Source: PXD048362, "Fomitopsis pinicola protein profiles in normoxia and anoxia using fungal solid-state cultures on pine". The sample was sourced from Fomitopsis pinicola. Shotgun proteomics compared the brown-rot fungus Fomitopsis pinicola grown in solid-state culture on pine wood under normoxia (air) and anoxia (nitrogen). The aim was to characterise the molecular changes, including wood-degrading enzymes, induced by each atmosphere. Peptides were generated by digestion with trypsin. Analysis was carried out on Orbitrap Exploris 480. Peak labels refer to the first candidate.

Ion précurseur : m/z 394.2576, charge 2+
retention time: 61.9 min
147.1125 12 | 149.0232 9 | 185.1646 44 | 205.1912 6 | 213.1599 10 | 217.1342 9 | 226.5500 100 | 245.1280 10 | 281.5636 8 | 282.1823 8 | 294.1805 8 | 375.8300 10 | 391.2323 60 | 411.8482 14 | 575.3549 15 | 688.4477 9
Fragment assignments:
147.1125 y1
294.1805 y2
391.2323 y3
575.3549 y5
213.1599 b2
185.1646 a2
217.1342 internal PF-28
245.1280 internal PF
282.1823 internal ALP
Interpretation: VLALPFK 99%
PTMs: none
Theoretical neutral mass: 786.5004 Da
Bonds covered: 4 of 6
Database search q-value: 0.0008
Measured neutral mass: 786.501 Da